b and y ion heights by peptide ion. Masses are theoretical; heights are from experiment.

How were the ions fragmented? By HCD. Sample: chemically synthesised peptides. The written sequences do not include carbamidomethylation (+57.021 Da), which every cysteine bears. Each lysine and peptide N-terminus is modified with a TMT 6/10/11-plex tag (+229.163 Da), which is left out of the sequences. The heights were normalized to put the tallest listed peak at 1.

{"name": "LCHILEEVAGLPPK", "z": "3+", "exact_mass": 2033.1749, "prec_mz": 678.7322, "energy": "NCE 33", "mz_values": [237.168,285.694,320.676,376.276,377.218,433.760,473.328,498.281,503.285,562.802,570.381,612.336,640.344,647.855,676.366,683.465,740.487,753.428,811.524,866.512,995.555,1124.597,1351.724,1464.808], "intensity_values": [0.03,0.36,0.07,0.31,0.13,0.11,0.20,0.25,0.01,1.00,0.81,0.30,0.07,0.18,0.25,0.03,0.07,0.06,0.05,0.03,0.01,0.02,0.02,0.01], "ion": ["y2++","y3++","b3++","y1","b4++","b5++","y2","b6++","b2","b7++","y3","b8++","b3","b9++","b10++","y4","y5","b4","y6","b5","b6","b7","b10","b11"]}

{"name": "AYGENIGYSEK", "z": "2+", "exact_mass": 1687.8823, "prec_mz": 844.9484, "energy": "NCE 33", "mz_values": [301.207,376.276,464.271,505.318,521.292,592.350,650.335,755.414,764.378,812.435,877.462,925.519,934.483,1039.562,1097.547,1168.605,1184.578,1225.626,1313.621,1388.690], "intensity_values": [0.58,0.56,0.36,0.19,0.14,0.42,0.36,0.25,0.61,1.00,0.39,0.19,0.28,0.28,0.22,0.06,0.11,0.33,0.17,0.33], "ion": ["b1","y1","b2","y2","b3","y3","b4","y4","b5","y5","b6","y6","b7","y7","b8","y8","b9","y9","b10","y10"]}

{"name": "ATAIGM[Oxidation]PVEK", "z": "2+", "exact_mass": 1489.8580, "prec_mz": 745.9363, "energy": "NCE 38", "mz_values": [301.207,376.276,402.255,473.292,505.318,545.312,586.376,604.387,643.398,701.440,790.433,848.475,905.496,986.554,1018.580,1115.597,1190.665], "intensity_values": [0.66,0.77,0.57,1.00,0.35,0.03,0.53,0.05,0.45,0.77,0.09,0.01,0.04,0.01,0.01,0.01,0.01], "ion": ["b1","y1","b2","b3","y2","y8++","b4","y3","b5","y4","b6","y5","y6","b8","y7","b9","y9"]}

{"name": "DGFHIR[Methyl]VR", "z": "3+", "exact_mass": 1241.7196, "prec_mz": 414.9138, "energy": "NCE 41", "mz_values": [175.119,274.187,343.677,345.197,347.727,402.219,421.261,444.304,449.772,549.287,557.388,686.346,799.430], "intensity_values": [0.60,0.18,0.13,0.35,0.05,0.83,0.03,0.02,0.20,1.00,0.03,0.12,0.02], "ion": ["y1","y2","b4++","b1","y5++","b2","y6++","y3","y7++","b3","y4","b4","b5"]}

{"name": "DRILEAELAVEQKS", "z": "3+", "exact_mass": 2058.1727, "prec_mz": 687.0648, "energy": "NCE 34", "mz_values": [106.050,251.153,345.197,428.758,463.308,464.277,528.798,585.340,591.366,620.859,670.393,720.409,727.466,734.914,798.943,819.477,856.509,890.514,927.546,1003.599,1056.589,1169.673,1240.710,1339.778], "intensity_values": [0.02,0.07,0.09,0.15,0.42,0.07,0.87,0.81,0.44,1.00,0.32,0.65,0.03,0.17,0.07,0.33,0.06,0.23,0.04,0.05,0.21,0.08,0.12,0.03], "ion": ["y1","b2++","b1","b5++","y2","b6++","b7++","b8++","y3","b9++","b10++","y4","b4","b11++","b12++","y5","b5","y6","b6","y7","b7","b8","b9","b10"]}

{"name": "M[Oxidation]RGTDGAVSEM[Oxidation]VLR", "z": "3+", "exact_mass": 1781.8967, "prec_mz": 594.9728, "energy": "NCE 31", "mz_values": [175.119,403.705,517.269,534.307,625.306,625.806,698.824,748.358,750.381,804.900,849.450,977.508], "intensity_values": [0.36,1.00,0.14,0.14,0.21,0.07,0.14,0.14,0.29,0.07,0.07,0.50], "ion": ["y1","b5++","b8++","y4","b10++","y12++","b11++","b12++","y6","b13++","y7","y9"]}

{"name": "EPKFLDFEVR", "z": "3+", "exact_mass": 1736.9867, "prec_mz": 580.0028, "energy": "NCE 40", "mz_values": [175.119,274.187,359.213,403.230,407.265,480.800,537.342,550.298,594.855,641.871,665.325,668.389,690.398,732.911,778.409,782.445,925.478], "intensity_values": [0.41,0.82,0.38,0.02,0.10,0.14,0.08,0.45,1.00,0.01,0.05,0.17,0.42,0.38,0.03,0.07,0.04], "ion": ["y1","y2","b1","y3","b3++","b4++","b5++","y4","b6++","y8++","y5","b7++","y9++","b8++","y6","b9++","y7"]}

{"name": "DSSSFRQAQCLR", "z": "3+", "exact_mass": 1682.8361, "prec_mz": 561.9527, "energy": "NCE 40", "mz_values": [175.119,288.203,345.197,432.229,448.234,455.235,466.248,519.261,554.783,576.292,583.298,606.293,618.812,647.329,670.330,698.827,753.362,755.370,775.388], "intensity_values": [1.00,0.11,0.20,0.12,0.16,0.20,0.04,0.32,0.19,0.24,0.08,0.52,0.39,0.39,0.49,0.15,0.16,0.07,0.40], "ion": ["y1","y2","b1","b2","y3","b6++","y7++","b3","b8++","y4","y9++","b4","b9++","y5","y11++","b10++","b5","b11++","y6"]}

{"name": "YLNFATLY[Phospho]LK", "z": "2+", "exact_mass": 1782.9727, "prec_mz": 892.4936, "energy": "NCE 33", "mz_values": [376.276,393.234,489.360,506.318,620.361,732.389,767.429,838.466,845.474,939.514,946.521,1017.558,1052.598,1164.627,1278.670,1295.627,1391.754,1408.712], "intensity_values": [0.92,1.00,0.35,0.61,0.62,0.31,0.40,0.44,0.25,0.24,0.36,0.22,0.14,0.12,0.16,0.06,0.11,0.06], "ion": ["y1","b1","y2","b2","b3","y3","b4","b5","y4","b6","y5","y6","b7","y7","y8","b8","y9","b9"]}

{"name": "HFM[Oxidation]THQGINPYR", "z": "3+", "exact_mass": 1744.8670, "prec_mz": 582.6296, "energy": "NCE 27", "mz_values": [175.119,367.229,424.225,435.235,450.223,492.754,514.253,542.763,549.278,599.305,656.327,661.333,662.362,719.383,762.381,786.385,847.442], "intensity_values": [0.53,0.17,0.14,0.31,0.44,0.28,0.69,0.19,0.42,0.19,0.22,0.11,0.14,1.00,0.14,0.08,0.72], "ion": ["y1","b1","y7++","y3","b5++","y8++","b6++","b7++","y4","b8++","b9++","b3","y5","y6","b4","b11++","y7"]}